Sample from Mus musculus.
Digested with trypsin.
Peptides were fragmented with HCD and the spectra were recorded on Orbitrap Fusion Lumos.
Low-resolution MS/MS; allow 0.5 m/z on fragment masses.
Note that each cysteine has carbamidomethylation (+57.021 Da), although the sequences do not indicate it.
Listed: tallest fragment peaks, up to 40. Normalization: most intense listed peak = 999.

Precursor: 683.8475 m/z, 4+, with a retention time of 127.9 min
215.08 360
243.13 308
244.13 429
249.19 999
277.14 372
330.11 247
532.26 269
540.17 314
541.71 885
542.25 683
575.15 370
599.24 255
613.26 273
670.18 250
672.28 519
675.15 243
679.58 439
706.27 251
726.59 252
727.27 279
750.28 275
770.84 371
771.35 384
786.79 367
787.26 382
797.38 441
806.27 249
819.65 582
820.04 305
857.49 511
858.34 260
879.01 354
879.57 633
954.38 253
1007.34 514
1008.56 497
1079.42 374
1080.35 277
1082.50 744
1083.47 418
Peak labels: y2 244.13; y9 1082.50; y9++ 541.71; y10++ 599.24; y12++ 706.27; y13++ 771.35; y20+++ 819.65; b2 277.14; b8 1079.42; b8++ 540.17; b5-H2O 672.28; a2 249.19; prec-H2O++++ 679.58; b8 isotope 1080.35; y9 isotope 1083.47
Match: YLYLHFNQIETLDPESFQHLPK [90%]
Mass error: -1.4 ppm | Intensity explained: 45% | Backbone bonds with an ion: 7 of 21 | Protein match: Peroxidasin (Pxdn, D3Z5M7) | Protein positions: 111-132